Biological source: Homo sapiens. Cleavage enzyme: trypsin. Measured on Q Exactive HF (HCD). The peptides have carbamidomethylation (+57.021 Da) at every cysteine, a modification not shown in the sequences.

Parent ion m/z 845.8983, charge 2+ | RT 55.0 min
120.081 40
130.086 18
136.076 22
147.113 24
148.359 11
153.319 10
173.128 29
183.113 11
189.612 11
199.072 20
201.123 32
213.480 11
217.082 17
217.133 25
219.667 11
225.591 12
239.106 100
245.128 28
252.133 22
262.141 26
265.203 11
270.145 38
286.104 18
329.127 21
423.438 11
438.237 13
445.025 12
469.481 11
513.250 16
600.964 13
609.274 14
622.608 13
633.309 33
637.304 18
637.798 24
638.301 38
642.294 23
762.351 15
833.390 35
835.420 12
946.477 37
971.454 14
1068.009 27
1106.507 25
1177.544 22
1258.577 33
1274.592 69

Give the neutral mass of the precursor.
Neutral mass = 2 × (m/z − 1.00728) = 1689.782 Da.

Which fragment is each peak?
147.113: y1 | 262.141: y2 | 633.309: y5 | 762.351: y6 | 833.390: y7 | 946.477: y8 | 1106.507: y9 | 1177.544: y10 | 1274.592: y11 | 637.798: y11++ | 201.123: b2 | 130.086: y1-NH3 | 183.113: b2-H2O | 270.145: b3-H2O | 173.128: a2 | 329.127: internal-PAC | 513.250: internal-PACLA | 642.294: internal-PACLAE

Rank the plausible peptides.
LSSEPACLAEIEEDK, confident

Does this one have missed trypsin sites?
None.

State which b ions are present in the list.
b2.

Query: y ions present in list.
y1, y2, y5, y6, y7, y8, y9, y10 and y11.

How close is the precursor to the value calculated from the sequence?
Calculated m/z 845.8956 implies an error of +3.1 ppm.